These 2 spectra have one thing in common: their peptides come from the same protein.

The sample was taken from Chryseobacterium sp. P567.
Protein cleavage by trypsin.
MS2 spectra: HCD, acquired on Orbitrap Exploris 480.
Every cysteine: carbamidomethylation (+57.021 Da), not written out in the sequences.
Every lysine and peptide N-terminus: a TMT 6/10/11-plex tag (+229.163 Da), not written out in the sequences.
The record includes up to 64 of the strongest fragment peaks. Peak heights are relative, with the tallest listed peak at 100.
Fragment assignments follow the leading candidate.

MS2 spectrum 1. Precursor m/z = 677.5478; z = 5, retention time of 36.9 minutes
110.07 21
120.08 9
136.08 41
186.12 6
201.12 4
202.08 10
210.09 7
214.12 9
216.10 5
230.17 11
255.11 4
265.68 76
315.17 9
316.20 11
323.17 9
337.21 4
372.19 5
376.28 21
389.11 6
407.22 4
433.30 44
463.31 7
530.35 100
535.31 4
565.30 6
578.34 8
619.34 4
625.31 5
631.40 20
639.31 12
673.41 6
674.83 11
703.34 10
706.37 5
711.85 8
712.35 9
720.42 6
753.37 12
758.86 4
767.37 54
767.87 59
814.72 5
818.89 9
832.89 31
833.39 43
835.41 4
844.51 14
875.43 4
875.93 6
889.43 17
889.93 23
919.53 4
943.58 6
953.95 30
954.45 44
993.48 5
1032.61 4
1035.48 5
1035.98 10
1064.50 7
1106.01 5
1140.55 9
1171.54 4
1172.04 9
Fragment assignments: 110.07 (immonium H); 120.08 (immonium F); 136.08 (immonium Y); 186.12 (internal-NV-CO); 201.12 (internal-VT); 214.12 (internal-NV); 216.10 (internal-TN); 230.17 (intact tag); 265.68 (y3²⁺); 315.17 (internal-TNV); 316.20 (y4²⁺); 372.19 (internal-GTNV); 376.28 (y1); 433.30 (y2); 530.35 (y3); 535.31 (b3); 631.40 (y4); 639.31 (b10²⁺); 674.83 (b11²⁺); 703.34 (b12²⁺); 706.37 (b5); 758.86 (b13-NH3²⁺); 767.37 (b13²⁺); 767.87 (b13²⁺ M+1); 832.89 (b14²⁺); 833.39 (b14²⁺ M+1); 835.41 (b6); 844.51 (y7); 889.43 (b15²⁺); 889.93 (b15²⁺ M+1); 943.58 (y8); 953.95 (b16²⁺); 954.45 (b16²⁺ M+1); 993.48 (b8); 1035.48 (b17²⁺); 1035.98 (b17²⁺ M+1); 1106.01 (b19-NH3²⁺); 1140.55 (b9); 1171.54 (b20²⁺); 1172.04 (b20²⁺ M+1)
What it could be:
1) GFTGNEGTFHAGQMIEYGTNVVGGVTPGK (very strong, 99%)

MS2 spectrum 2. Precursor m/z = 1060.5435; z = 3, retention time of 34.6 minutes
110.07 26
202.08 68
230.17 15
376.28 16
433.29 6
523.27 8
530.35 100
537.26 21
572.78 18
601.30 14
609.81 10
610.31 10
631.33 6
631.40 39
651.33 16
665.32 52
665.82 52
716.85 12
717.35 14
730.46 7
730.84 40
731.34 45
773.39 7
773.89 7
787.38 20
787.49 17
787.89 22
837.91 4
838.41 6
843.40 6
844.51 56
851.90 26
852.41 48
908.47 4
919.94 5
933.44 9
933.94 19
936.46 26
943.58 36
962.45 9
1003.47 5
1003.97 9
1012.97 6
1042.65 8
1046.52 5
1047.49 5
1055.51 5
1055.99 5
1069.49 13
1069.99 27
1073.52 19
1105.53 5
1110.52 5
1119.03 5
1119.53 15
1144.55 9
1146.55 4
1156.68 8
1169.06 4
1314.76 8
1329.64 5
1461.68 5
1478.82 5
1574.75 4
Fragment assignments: 110.07 (immonium H); 230.17 (intact tag); 376.28 (y1); 433.29 (y2); 530.35 (y3); 537.26 (b8²⁺); 572.78 (b9²⁺); 601.30 (b10²⁺); 631.33 (b4); 631.40 (y4); 665.32 (b11²⁺); 665.82 (b11²⁺ M+1); 730.46 (y5); 730.84 (b12²⁺); 731.34 (b12²⁺ M+1); 787.38 (b13²⁺); 787.49 (y6); 787.89 (b13²⁺ M+1); 843.40 (b14-NH3²⁺); 844.51 (y7); 851.90 (b14²⁺); 852.41 (b14²⁺ M+1); 908.47 (a7); 933.44 (b15²⁺); 933.94 (b15²⁺ M+1); 936.46 (b7); 943.58 (y8); 1003.47 (b17-H2O²⁺); 1003.97 (b17-H2O²⁺ M+1); 1042.65 (y9); 1055.51 (b8-H2O); 1069.49 (b18²⁺); 1069.99 (b18²⁺ M+1); 1073.52 (b8); 1110.52 (b19-NH3²⁺); 1119.03 (b19²⁺); 1144.55 (b9); 1156.68 (y10); 1314.76 (y12); 1329.64 (b11)
What it could be:
1) TGNEGTFHAGQMIEYGTNVVGGVTPGK (very strong, 99%)

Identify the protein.
Succinate--CoA ligase [ADP-forming] subunit alpha (sucD, A0A1Z3W3T2, Chryseobacterium indologenes).

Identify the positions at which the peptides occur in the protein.
GFTGNEGTFHAGQMIEYGTNVVGGVTPGK (15-43), TGNEGTFHAGQMIEYGTNVVGGVTPGK (17-43).

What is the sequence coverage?
The sequence coverage is 29 of 290 residues, equal to 10%.